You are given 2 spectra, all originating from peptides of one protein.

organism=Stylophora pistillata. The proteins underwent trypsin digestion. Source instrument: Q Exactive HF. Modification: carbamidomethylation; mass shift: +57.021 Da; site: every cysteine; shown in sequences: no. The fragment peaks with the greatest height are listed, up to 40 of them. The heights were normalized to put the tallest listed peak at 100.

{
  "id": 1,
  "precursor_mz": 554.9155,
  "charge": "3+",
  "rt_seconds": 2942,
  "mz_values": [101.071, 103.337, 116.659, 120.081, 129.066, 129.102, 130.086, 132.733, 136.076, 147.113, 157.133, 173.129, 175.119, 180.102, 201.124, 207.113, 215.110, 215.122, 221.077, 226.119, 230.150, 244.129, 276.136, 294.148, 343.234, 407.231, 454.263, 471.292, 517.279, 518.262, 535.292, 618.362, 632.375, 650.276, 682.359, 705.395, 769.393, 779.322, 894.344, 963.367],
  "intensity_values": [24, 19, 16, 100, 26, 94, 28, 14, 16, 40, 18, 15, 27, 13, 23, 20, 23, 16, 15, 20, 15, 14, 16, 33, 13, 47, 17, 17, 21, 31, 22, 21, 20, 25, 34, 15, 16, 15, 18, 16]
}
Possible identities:
- AGN(+0.98)KYDEDSFQLM(+15.99)K - fairly high, 95%
Peak identities:
101.071: a2
120.081: immonium F
129.066: b2
129.102: y1-H2O
130.086: y1-NH3
136.076: immonium Y
147.113: y1
230.150: y2-CH4SO
244.129: int N(+0.98)K
276.136: y2-H2O
294.148: y2
343.234: y3-CH4SO
407.231: y3
471.292: y4-CH4SO
517.279: y4-H2O
518.262: y4-NH3
535.292: y4
618.362: y5-CH4SO
650.276: b6
682.359: y5
705.395: y6-CH4SO
769.393: y6
779.322: b7
894.344: b8
963.367: b9-H2O

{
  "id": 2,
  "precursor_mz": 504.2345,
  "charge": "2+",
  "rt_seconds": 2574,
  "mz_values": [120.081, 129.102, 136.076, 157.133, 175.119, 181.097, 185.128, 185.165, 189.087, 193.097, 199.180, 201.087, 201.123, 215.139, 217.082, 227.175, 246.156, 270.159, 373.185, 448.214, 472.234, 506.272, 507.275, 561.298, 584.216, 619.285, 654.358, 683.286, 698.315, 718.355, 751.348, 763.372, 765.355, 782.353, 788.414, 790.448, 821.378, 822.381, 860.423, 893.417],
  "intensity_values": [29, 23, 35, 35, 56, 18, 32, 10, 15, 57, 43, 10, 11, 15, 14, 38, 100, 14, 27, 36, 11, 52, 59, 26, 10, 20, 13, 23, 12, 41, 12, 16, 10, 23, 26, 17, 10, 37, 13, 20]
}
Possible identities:
- M(+15.99)PW(+15.99)ISDAR - fairly high, 90%
Peak identities:
175.119: y1
181.097: b2-CH4SO
246.156: y2
373.185: y6-H2O^2+
448.214: y4
472.234: precursor-CH4SO^2+
561.298: y5
698.315: b6-CH4SO
763.372: y6
860.423: y7

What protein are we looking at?
Disintegrin and metalloproteinase domain-containing protein 9 (ADAM9, A0A2B4RAW4).